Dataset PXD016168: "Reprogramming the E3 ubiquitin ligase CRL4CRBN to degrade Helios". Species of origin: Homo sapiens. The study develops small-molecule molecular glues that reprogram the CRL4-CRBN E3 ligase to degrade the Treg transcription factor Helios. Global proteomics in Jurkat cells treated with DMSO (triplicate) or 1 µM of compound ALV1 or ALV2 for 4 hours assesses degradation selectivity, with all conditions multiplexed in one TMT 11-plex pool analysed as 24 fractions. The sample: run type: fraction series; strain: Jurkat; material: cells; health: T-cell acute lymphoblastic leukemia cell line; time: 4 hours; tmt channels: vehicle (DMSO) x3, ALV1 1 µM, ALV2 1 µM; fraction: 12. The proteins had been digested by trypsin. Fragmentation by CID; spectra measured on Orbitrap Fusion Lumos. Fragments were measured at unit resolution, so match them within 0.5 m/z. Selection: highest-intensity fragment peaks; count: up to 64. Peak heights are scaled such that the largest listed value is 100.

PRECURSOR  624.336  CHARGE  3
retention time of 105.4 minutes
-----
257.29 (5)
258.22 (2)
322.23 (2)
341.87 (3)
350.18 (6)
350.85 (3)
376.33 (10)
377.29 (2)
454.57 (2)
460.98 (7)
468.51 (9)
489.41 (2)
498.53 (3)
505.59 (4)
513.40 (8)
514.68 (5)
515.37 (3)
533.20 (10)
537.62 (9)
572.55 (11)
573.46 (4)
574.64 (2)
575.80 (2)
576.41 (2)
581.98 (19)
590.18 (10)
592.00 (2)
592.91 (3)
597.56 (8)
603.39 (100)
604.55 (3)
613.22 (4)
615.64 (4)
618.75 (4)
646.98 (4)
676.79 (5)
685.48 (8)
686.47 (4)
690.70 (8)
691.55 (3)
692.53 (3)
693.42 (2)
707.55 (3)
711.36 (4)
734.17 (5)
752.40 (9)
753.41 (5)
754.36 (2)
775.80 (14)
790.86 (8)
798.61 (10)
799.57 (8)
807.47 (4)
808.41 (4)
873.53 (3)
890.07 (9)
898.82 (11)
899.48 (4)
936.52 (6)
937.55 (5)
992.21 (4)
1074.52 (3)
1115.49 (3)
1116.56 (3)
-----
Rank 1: (+229.16)-LTQILHENLEEM(+15.99)R, 98%
PTMs: a TMT 6/10/11-plex tag on the N-terminus and oxidation on M12; Theoretical neutral mass: 1869.9821 Da; Bonds covered: 7 of 12; Protein's organism: Homo sapiens; Residues whose order the peaks leave open: L1-Q3, L9-E11, M12-R13
Peak identities:
| m/z | ion |
|---|---|
| 322.23 | y2 |
| 807.47 | y6 |
| 936.52 | y7 |
| 537.62 | y8^2 |
| 572.55 | b3 |
| 685.48 | b4 |
| 798.61 | b5 |
| 468.51 | b6^2 |
| 533.20 | b7^2 |
| 590.18 | b8^2 |
| 775.80 | b11^2 |
| 573.46 | b3 iso1 |
| 686.47 | b4 iso1 |